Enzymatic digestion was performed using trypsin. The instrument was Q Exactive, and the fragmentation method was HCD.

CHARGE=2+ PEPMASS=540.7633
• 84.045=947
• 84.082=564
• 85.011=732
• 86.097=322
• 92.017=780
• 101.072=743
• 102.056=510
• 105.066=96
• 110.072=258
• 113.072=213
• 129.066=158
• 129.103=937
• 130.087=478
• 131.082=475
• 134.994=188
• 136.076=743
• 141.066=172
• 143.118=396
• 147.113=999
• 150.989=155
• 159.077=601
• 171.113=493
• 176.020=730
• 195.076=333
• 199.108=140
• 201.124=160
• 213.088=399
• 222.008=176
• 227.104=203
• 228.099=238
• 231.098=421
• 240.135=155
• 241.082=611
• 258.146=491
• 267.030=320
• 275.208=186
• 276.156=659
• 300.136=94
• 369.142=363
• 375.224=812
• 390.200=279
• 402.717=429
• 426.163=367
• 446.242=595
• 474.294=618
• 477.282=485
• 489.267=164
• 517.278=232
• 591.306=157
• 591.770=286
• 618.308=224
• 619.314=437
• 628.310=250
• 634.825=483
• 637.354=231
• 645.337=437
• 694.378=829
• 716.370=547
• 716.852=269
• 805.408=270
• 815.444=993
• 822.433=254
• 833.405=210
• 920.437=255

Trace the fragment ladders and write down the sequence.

The neutral mass is 1079.512 Da for the 2+ precursor at m/z 540.7633.

y ions read from the C-terminal end; the starting point is water plus a proton (19.018):
y1 147.113: +128.095 = K
y2 276.156: +129.043 = E
y3 375.224: +99.068 = V
y4 474.294: +99.070 = V
y5 637.354: +163.060 = Y
y6 694.378: +57.024 = G
y7 822.433: +128.055 = Q
The gap from the last y ion to the whole peptide (MH+) is 258.09, which corresponds to tentatively E + E

So far the sequence reads <258.09>QGYVVEK, with masses in place of the unread parts.

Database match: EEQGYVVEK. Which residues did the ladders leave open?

EE accounts for the 258.09 gap (calc. 258.085).
The peptide's calculated mass is 1079.514 Da.

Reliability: 99%
Explained peaks: y1 (147.113); E-H2O immonium (84.045); y1-H2O (129.103); y6 (694.378); y3 (375.224); Q immonium (101.072); Y immonium (136.076); y2 (276.156); y4 (474.294); b2-H2O (241.082); K-NH3 immonium (84.082); a1 (102.056); y2-H2O (258.146); y1-NH3 (130.087); y7-H2O++ (402.717); a2 (231.098); b4-H2O (426.163); b3-H2O (369.142); y7-NH3 (805.408); y7 (822.433); y5 (637.354)